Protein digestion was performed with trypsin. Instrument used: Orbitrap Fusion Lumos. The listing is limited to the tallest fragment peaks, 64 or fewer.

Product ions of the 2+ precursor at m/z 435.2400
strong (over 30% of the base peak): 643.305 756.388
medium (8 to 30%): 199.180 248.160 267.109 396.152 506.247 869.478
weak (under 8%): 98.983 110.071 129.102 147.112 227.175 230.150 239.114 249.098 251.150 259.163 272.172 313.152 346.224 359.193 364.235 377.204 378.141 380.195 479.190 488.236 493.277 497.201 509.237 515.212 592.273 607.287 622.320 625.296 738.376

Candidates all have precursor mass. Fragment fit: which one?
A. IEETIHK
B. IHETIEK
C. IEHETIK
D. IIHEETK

Select D (IIHEETK). Match counts for b and y ions: 2 for A, 4 for B, 4 for C and 10 for D.

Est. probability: 99%
Marked peaks: 147.112 y1 | 248.160 y2 | 377.204 y3 | 506.247 y4 | 643.305 y5 | 756.388 y6 | 227.175 b2 | 364.235 b3 | 493.277 b4 | 622.320 b5 | 129.102 y1-18 | 230.150 y2-18 | 359.193 y3-18 | 488.236 y4-18 | 625.296 y5-18 | 313.152 y5-18(2+) | 738.376 y6-18 | 346.224 b3-18 | 199.180 a2 | 869.478 prec | 239.114 int HE-28 | 249.098 int HE-18 | 251.150 int IH | 267.109 int HE | 378.141 int HEE-18 | 380.195 int IHE | 396.152 int HEE | 497.201 int HEET | 509.237 int IHEE | 110.071 imm. H